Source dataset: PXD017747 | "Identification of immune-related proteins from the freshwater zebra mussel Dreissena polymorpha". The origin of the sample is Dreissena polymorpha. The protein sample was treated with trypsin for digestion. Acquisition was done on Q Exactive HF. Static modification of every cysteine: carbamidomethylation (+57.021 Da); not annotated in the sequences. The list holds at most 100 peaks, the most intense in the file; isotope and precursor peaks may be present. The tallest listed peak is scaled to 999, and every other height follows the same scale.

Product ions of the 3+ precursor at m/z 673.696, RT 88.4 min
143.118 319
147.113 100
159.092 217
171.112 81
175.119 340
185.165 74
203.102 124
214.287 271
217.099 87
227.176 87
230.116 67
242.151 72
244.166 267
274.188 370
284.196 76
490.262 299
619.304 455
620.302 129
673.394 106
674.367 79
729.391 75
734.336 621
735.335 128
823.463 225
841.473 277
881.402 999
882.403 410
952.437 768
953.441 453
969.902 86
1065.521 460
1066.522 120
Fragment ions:
175.119  y_1
274.188  y_2
490.262  y_4
619.304  y_5
734.336  y_6
881.402  y_7
952.437  y_8
1065.521  y_9
171.112  b_2
284.196  b_3
841.473  b_9
823.463  b_9-H2O
143.118  a_2
227.176  int IL
242.151  int LQ
620.302  y_5 13C
735.335  y_6 13C
882.403  y_7 13C
953.441  y_8 13C
1066.522  y_9 13C
Sequence: GILQGTSALLLAFDESEVR
Est. probability: 99%
Modifications: none
Molecular formula: C89H147N23O30
Monoisotopic mass: 2018.0684 Da
Bond coverage: 11 of 18
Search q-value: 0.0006
Protein: Vinculin (DPMN_012852, A0A9D4N7T8)
Position in protein: 94-112
Species: Dreissena polymorpha
Residues the ladder does not order: G1-I2, Q4-L9, S16-E17